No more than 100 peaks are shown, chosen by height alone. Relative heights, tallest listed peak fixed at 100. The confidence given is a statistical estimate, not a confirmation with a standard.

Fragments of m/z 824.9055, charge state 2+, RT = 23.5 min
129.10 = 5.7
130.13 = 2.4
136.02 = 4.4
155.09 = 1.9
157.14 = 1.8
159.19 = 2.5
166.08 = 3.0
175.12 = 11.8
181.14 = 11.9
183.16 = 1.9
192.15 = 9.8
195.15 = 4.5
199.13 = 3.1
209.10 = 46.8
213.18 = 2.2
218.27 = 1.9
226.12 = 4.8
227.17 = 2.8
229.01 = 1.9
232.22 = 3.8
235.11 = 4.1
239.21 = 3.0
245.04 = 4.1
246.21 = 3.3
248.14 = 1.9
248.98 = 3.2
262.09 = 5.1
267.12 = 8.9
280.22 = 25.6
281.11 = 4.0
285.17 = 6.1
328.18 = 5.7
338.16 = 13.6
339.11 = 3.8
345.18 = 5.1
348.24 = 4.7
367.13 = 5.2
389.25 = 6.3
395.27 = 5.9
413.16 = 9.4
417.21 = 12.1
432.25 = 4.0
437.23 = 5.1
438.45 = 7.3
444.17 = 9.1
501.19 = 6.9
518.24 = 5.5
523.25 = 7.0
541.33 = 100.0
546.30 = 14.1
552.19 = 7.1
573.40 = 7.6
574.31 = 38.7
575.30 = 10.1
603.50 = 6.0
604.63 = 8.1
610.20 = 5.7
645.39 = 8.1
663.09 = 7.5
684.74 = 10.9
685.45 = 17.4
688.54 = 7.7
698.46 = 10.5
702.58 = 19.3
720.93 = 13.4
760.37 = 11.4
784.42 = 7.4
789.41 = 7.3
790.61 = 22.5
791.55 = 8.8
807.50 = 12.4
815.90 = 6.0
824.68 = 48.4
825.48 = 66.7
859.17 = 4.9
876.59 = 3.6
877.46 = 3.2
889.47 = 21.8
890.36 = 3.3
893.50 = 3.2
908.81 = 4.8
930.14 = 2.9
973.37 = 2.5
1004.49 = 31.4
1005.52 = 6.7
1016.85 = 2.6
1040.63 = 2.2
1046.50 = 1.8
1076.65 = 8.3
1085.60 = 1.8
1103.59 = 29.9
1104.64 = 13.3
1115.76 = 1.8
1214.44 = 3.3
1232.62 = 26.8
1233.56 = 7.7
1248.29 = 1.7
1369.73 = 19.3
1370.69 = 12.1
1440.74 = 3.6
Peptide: AHAHEVDVTDGATVAR
Confidence in the match: 99%
Mods: none
Chemical formula: C68H109N23O25
Calculated mass: 1647.7965 Da
Precursor error: -0.0 ppm
Explained intensity: 48%
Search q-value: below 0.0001
Precursor neutral mass: 1647.796 Da
Order not shown by the fragments: T9-D10, G11-T13
Explained peaks:
157.14,y1-H2O+
175.12,y1+
181.14,a2+
209.10,b2+
246.21,y2+
262.09,b3-H2O+
280.22,b3+
328.18,y3-NH3+
345.18,y3+
389.25,a4+
417.21,b4+
518.24,a5+
546.30,b5+
574.31,y6+
575.30,y6+ isotope
645.39,b6+
685.45,y13++
702.58,b14++
720.93,y14++
760.37,b7+
789.41,y15++
790.61,y8+
791.55,y8+ isotope
815.90,precursor-H2O++
889.47,y9+
890.36,y9+ isotope
1004.49,y10+
1005.52,y10+ isotope
1085.60,y11-H2O+
1103.59,y11+
1104.64,y11+ isotope
1232.62,y12+
1233.56,y12+ isotope
1369.73,y13+
1370.69,y13+ isotope
1440.74,y14+

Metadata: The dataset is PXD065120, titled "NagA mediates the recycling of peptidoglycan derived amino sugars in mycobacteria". The sample is from Mycolicibacterium smegmatis. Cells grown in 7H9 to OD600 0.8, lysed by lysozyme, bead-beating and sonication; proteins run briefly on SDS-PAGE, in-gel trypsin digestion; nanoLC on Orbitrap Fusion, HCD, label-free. Sample details: material: whole cells; medium: Middlebrook 7H9; time: mid-exponential phase (OD600 0.8); genotype: wild type. Cleavage enzyme: trypsin. Instrument for these spectra: Orbitrap Fusion. Fragment masses are of low resolution, good to about 0.5 m/z.